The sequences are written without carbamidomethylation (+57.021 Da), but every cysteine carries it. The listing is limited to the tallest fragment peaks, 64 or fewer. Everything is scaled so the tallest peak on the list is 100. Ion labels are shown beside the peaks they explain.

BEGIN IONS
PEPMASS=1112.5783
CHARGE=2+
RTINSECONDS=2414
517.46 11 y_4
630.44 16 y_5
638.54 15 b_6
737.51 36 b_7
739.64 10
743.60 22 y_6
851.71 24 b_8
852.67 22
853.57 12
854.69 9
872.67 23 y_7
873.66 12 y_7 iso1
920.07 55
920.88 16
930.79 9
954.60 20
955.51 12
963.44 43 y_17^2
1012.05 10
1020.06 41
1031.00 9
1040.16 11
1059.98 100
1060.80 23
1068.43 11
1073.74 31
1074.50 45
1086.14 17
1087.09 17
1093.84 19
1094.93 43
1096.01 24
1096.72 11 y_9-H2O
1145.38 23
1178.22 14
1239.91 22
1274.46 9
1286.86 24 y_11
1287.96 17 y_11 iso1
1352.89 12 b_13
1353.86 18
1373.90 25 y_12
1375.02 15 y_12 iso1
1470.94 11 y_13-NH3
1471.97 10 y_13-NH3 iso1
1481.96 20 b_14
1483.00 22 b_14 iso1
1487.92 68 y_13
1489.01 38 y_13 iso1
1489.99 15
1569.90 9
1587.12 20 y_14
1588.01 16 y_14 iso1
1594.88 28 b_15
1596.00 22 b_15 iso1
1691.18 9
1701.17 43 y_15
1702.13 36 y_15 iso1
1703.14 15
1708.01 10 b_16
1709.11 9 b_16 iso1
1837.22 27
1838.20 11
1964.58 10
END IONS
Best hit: SVISHNVNSGDEIEILEQLK
ID confidence: confident, 99%
Molecular formula: C95H158N26O35 | Precursor error: +1.7 ppm | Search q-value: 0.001 | Measured neutral mass: 2223.142 Da | Order not shown by the fragments: S1-I3, S4-H5, G10-I13, E17-K20

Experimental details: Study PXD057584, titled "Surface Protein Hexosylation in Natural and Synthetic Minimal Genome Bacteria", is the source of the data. The study covers Mycoplasmoides genitalium G37 and Mycoplasma mycoides subsp. capri str. GM12. The sample: strain: JCVI-Syn3A; material: membrane-enriched cell fraction; genotype: synthetic minimal genome; medium: SP4 medium with 3 mg/mL maltose; time: stationary phase; extract: trypsin/Lys-C digest, C18 cleanup. Enzyme used for proteolysis: trypsin. Measurements were performed with LTQ Orbitrap Velos Pro as the instrument. Fragment m/z values are accurate only to about 0.5.